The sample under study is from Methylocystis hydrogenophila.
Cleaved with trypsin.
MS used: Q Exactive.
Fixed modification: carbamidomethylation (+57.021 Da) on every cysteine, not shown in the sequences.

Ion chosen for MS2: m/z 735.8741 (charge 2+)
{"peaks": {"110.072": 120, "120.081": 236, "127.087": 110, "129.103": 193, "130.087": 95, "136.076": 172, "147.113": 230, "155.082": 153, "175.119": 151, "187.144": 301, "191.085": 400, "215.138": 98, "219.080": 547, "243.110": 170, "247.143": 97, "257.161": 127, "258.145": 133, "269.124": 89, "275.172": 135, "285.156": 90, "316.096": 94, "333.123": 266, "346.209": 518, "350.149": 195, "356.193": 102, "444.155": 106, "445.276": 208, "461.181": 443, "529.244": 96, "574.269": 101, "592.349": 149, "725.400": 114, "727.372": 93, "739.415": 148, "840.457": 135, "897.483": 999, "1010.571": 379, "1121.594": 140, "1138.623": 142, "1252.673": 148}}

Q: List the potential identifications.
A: M[+15.9949]ANQIGTFFVAQK (very high)

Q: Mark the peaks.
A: [(147.113, "y1"), (275.172, "y2"), (346.209, "y3"), (445.276, "y4"), (592.349, "y5"), (739.415, "y6"), (840.457, "y7"), (897.483, "y8"), (1010.571, "y9"), (1138.623, "y10"), (1252.673, "y11"), (219.080, "b2"), (333.123, "b3"), (461.181, "b4"), (574.269, "b5"), (129.103, "y1-H2O"), (130.087, "y1-NH3"), (257.161, "y2-H2O"), (258.145, "y2-NH3"), (1121.594, "y10-NH3"), (155.082, "b2-CH4SO"), (269.124, "b3-CH4SO"), (316.096, "b3-NH3"), (444.155, "b4-NH3"), (191.085, "a2"), (243.110, "internal-NQ"), (247.143, "internal-FV"), (356.193, "internal-NQI"), (120.081, "immonium F")]

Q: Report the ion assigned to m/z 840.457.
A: At m/z 840.457: y7, corresponding to the last 7 residues (TFFVAQK), charge 1+.